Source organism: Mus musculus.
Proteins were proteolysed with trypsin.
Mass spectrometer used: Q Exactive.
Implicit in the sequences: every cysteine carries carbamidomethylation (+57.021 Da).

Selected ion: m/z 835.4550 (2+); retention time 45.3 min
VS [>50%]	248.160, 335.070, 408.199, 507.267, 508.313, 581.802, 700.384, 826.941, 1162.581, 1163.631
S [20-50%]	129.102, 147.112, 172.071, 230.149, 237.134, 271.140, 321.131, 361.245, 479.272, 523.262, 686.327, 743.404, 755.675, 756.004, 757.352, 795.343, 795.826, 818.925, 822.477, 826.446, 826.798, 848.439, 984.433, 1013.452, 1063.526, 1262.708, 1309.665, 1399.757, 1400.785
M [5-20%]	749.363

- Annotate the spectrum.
  147.112 = y_1; 248.160 = y_2; 361.245 = y_3; 508.313 = y_4; 822.477 = y_7; 1163.631 = y_10; 1262.708 = y_11; 1399.757 = y_12; 700.384 = y_12++; 172.071 = b_2; 271.140 = b_3; 408.199 = b_4; 507.267 = b_5; 749.363 = b_7; 848.439 = b_8; 1063.526 = b_10; 1162.581 = b_11; 581.802 = b_11++; 1309.665 = b_12; 129.102 = y_1-H2O; 230.149 = y_2-H2O; 523.262 = b_10-H2O++; 479.272 = a_5; 826.446 = precursor-H2O++; 826.941 = precursor-NH3++; 237.134 = VH internal

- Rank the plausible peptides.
  NGVHVNQVTNVFITK [99%]

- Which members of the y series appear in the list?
  y1, y2, y3, y4, y7, y10, y11 and y12.